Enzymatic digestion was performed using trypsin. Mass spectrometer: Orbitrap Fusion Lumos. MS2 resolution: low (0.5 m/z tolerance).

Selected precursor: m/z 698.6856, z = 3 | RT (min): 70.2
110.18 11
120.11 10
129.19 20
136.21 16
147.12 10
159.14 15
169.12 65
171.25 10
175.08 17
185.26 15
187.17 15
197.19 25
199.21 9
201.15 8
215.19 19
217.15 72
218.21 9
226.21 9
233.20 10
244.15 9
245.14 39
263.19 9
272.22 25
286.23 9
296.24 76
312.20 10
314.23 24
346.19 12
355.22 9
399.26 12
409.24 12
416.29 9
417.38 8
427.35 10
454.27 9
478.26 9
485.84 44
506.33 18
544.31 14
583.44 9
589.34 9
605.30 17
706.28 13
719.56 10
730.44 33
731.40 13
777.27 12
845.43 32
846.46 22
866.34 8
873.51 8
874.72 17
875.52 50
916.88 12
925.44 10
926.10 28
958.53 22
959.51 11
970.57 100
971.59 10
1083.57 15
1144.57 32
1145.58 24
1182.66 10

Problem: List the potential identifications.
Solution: LMTPVDGHVWLDGEQIQR
Chance of being right: 99%

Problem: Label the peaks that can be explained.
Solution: 110.18 imm H | 159.14 imm W | 175.08 y1 | 217.15 a2 | 245.14 b2 | 346.19 b3 | 399.26 y3-NH3 | 416.29 y3 | 544.31 y4 | 719.56 y12++ | 730.44 y6 | 731.40 y6 M+1 | 845.43 y7 | 846.46 y7 M+1 | 925.44 y16++ | 958.53 y8 | 959.51 y8 M+1 | 1144.57 y9 | 1145.58 y9 M+1

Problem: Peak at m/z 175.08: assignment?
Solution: For m/z 175.08, the assignment is y1: the last residue (R), charge 1+.

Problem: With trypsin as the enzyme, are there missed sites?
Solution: Missed cleavages: none.